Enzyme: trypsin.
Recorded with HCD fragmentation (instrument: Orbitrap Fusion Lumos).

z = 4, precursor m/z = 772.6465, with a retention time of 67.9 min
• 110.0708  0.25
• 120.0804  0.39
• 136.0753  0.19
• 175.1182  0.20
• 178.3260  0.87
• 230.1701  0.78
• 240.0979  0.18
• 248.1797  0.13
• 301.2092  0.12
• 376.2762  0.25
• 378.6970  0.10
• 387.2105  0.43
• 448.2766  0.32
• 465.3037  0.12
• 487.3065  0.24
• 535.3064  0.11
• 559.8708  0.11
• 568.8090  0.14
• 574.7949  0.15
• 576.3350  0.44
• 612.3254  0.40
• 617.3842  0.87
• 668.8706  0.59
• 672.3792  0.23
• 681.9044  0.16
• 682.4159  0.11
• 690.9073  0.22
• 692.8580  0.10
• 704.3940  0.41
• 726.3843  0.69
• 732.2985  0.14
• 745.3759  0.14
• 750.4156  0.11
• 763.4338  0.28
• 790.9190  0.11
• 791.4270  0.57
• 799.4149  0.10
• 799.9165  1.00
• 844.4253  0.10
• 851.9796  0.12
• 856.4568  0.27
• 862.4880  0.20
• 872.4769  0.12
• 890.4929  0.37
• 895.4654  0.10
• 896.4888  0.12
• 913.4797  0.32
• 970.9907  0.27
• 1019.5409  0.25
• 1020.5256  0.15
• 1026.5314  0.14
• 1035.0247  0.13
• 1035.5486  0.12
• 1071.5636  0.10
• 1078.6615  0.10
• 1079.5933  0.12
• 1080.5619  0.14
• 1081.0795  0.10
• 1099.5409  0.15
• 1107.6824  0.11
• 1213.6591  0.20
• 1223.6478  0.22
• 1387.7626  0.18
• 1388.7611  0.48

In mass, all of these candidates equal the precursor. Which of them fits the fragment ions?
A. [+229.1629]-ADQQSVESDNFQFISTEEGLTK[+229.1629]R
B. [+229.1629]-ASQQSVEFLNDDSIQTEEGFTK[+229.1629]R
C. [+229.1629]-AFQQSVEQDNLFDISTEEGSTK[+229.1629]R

C, which is [+229.1629]-AFQQSVEQDNLFDISTEEGSTK[+229.1629]R. b and y ion matches: 3 for A, 2 for B and 19 for C.

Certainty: near certain, 99%
Peaks accounted for: 120.0804 F immonium, 175.1182 y1, 230.1701 tag ion, 301.2092 b1, 448.2766 b2, 568.8090 y8^2+, 576.3350 b3, 612.3254 y9^2+, 668.8706 y10^2+, 704.3940 b4, 726.3843 y11^2+, 763.4338 a5, 790.9190 y12-H2O^2+, 791.4270 b5, 799.9165 y12^2+, 856.4568 y13^2+, 872.4769 b6-H2O, 890.4929 b6, 913.4797 y14^2+, 970.9907 y15^2+, 1019.5409 b7, 1035.0247 y16^2+, 1099.5409 y17^2+, 1223.6478 y9